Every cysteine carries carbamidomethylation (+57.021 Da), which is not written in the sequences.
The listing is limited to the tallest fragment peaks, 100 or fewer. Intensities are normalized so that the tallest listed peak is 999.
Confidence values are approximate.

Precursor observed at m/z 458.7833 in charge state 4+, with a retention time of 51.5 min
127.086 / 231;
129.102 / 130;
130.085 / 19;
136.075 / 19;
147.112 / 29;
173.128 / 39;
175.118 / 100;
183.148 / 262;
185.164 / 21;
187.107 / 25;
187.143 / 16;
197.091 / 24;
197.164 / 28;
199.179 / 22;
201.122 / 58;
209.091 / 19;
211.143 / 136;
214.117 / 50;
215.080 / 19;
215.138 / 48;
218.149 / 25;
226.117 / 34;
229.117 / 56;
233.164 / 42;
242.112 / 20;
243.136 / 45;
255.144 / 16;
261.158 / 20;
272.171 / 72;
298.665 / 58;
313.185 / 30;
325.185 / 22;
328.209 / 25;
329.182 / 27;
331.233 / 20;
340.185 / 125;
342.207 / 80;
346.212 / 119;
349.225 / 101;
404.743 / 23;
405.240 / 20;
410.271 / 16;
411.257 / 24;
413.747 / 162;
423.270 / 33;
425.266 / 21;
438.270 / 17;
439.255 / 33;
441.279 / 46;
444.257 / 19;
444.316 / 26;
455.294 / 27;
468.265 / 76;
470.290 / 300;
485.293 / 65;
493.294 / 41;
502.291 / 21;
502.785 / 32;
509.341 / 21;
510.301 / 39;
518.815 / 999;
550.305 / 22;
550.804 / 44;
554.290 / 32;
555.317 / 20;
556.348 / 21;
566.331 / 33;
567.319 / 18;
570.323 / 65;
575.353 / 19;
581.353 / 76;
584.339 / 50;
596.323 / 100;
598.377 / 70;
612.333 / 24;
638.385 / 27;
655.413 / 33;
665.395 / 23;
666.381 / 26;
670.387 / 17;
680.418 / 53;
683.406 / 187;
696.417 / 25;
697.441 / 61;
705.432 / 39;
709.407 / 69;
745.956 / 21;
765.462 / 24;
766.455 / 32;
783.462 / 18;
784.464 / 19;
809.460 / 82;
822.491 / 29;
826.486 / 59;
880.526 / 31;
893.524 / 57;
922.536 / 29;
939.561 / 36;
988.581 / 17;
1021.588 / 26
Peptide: VNKVELIPLEVLGRPR, 99%
Modifications: none; Calculated monoisotopic mass: 1831.1044 Da; Error: -0.1 ppm; Explained intensity: 65%; Cleavages seen: 13 of 15; Protein's organism: Phaeodactylum tricornutum; Measured neutral mass: 1831.104 Da; Stretches of unproven order: V1-N2, G13-R14
Labelled peaks: 175.12 is y1 | 272.17 is y2 | 485.29 is y4 | 598.38 is y5 | 697.44 is y6 | 349.23 is y6++ | 826.49 is y7 | 413.75 is y7++ | 939.56 is y8 | 470.29 is y8++ | 518.82 is y9++ | 346.21 is y9+++ | 575.35 is y10++ | 696.42 is y12++ | 745.96 is y13++ | 214.12 is b2 | 441.28 is b4 | 570.32 is b5 | 683.41 is b6 | 342.21 is b6++ | 255.14 is y2-NH3 | 468.27 is y4-NH3 | 581.35 is y5-NH3 | 680.42 is y6-NH3 | 809.46 is y7-NH3 | 404.74 is y7-H2O++ | 922.54 is y8-NH3 | 510.30 is y9-NH3++ | 197.09 is b2-NH3 | 325.19 is b3-NH3 | 423.27 is b4-H2O | 665.40 is b6-H2O | 666.38 is b6-NH3 | 438.27 is b8-H2O++ | 655.41 is a6 | 183.15 is internal-IP-CO | 201.12 is internal-VE-CO | 211.14 is internal-IP | 229.12 is internal-VE | 340.19 is internal-PLE | 439.26 is internal-PLEV

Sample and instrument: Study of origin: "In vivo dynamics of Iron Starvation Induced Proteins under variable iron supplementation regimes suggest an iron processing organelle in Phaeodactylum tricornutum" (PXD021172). Species of origin: Phaeodactylum tricornutum. Experimental condition: material: cells. Peptides were generated by digestion with trypsin. What were the spectra measured on? Q Exactive Plus.